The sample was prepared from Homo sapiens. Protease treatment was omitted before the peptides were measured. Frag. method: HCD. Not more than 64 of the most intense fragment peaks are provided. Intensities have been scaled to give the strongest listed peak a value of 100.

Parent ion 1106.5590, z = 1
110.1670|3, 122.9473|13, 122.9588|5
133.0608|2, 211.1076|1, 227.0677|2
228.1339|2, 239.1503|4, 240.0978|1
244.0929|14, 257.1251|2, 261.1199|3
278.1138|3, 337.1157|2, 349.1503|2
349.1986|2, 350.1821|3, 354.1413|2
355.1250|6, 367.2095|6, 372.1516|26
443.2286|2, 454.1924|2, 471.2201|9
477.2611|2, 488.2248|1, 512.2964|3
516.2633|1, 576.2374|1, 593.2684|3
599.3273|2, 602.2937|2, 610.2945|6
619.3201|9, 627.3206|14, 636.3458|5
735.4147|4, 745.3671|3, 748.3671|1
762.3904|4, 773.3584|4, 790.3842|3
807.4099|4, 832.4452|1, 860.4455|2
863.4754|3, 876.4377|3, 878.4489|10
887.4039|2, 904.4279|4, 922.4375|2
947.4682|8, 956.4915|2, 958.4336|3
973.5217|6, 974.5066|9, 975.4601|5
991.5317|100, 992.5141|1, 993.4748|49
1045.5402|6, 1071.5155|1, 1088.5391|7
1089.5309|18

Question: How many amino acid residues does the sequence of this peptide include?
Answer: Number of residues: 9.

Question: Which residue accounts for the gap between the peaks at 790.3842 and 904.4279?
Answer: Peak-to-peak difference 114.0437; matches asparagine (N), residue mass 114.0429.

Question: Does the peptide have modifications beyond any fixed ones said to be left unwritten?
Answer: No modification to report.

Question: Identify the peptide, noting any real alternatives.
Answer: DQQVRYNAL
Probability: 99%
Alternative assignments: n/a

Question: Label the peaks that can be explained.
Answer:
636.3458,y5
735.4147,y6
863.4754,y7
991.5317,y8
244.0929,b2
372.1516,b3
471.2201,b4
627.3206,b5
790.3842,b6
904.4279,b7
975.4601,b8
619.3201,y5-NH3
974.5066,y8-NH3
454.1924,b4-NH3
610.2945,b5-NH3
773.3584,b6-NH3
887.4039,b7-NH3
958.4336,b8-NH3
599.3273,a5
762.3904,a6
876.4377,a7
947.4682,a8
1088.5391,p-H2O
1089.5309,p-NH3
228.1339,QV internal
257.1251,QQ internal
278.1138,YN internal
349.1503,YNA internal
512.2964,QQVR internal

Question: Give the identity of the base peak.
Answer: The peak at m/z 991.5317 is the ion y8, which here means the last 8 residues (QQVRYNAL), charge 1+.